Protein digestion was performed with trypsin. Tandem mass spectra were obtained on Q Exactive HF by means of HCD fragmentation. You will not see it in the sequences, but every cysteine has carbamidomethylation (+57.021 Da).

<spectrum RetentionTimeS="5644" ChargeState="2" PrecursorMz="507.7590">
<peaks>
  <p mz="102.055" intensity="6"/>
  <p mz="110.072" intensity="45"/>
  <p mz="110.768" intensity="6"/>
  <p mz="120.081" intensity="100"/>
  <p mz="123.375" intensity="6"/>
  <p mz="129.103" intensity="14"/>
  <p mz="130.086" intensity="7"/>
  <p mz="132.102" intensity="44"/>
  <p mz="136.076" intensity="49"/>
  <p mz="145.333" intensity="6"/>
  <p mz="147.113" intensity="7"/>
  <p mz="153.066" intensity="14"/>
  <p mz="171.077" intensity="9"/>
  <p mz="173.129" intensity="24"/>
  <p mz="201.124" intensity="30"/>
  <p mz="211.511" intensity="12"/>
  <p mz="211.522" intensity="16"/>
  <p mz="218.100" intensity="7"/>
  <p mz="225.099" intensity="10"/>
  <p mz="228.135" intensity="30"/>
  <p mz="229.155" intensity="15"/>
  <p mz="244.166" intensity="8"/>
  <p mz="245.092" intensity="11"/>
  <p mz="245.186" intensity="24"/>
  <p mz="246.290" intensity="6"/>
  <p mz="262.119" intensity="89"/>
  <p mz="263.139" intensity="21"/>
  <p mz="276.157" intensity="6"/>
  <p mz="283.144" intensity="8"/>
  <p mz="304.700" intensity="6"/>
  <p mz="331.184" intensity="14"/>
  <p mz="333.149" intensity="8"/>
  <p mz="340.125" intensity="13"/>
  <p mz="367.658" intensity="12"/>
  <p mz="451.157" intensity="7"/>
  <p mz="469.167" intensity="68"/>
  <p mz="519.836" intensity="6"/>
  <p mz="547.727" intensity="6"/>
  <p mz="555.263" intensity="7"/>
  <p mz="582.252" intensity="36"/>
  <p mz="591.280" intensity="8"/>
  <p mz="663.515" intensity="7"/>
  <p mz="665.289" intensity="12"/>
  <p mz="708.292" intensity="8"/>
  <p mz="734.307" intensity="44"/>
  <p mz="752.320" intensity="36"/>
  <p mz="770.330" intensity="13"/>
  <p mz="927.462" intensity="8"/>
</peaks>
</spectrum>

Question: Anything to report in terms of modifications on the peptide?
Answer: No, none.

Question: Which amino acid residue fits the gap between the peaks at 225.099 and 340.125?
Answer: That is a gap of 115.026, so it matches aspartate (D) (residue mass 115.027).

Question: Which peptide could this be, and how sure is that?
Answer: HSDELTSLL - 0.99

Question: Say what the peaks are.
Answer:
| m/z | ion |
|---|---|
| 132.102 | y1 |
| 245.186 | y2 |
| 225.099 | b2 |
| 340.125 | b3 |
| 469.167 | b4 |
| 582.252 | b5 |
| 770.330 | b7 |
| 451.157 | b4-H2O |
| 665.289 | b6-H2O |
| 333.149 | b6-H2O 2+ |
| 752.320 | b7-H2O |
| 102.055 | imm E |
| 110.072 | imm H |

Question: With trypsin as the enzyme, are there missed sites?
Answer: There are none.